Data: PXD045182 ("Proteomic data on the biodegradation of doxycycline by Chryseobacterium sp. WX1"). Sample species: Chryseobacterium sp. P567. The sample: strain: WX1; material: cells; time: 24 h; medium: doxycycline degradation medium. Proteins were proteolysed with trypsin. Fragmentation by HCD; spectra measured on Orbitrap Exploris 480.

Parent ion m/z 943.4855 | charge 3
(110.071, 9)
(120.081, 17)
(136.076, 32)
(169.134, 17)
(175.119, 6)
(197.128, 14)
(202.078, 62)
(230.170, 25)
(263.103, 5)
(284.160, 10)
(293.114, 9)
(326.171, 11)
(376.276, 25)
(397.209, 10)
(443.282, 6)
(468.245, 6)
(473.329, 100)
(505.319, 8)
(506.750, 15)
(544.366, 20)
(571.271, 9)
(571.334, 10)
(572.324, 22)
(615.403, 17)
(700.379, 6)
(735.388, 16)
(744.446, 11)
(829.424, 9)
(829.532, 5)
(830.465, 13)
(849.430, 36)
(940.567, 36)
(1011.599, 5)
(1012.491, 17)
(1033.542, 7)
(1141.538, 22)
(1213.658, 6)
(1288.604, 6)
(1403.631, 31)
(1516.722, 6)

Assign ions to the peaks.
imm. F at 120.081, imm. Y at 136.076, int(PV-CO) at 169.134, int(PV) at 197.128, intact tag at 230.170, int(FD) at 263.103, int(EY) at 293.114, int(PVE) at 326.171, y1+ at 376.276, int(APVE) at 397.209, b2+ at 443.282, int(PVEAA) at 468.245, y2+ at 473.329, y3+ at 544.366, b3+ at 572.324, y4+ at 615.403, b4+ at 735.388, y5+ at 744.446, b5+ at 849.430, y7+ at 940.567, y8+ at 1011.599, b6+ at 1012.491, b7+ at 1141.538, y10+ at 1213.658, b8+ at 1288.604, b9+ at 1403.631, b10+ at 1516.722

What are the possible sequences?
[TMT6plex]-NVEYNYEFDIVSDAPVEAAPK[TMT6plex]
Conf.: 0.99

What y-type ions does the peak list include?
y1, y2, y3, y4, y5, y7, y8 and y10.

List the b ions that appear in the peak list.
b2, b3, b4, b5, b6, b7, b8, b9 and b10.

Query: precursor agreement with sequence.
Using the theoretical m/z of 943.4847, one obtains an error of +0.9 ppm.

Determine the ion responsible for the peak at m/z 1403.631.
Identity of m/z 1403.631: b9+ - the first 9 residues (NVEYNYEFD), charge 1+.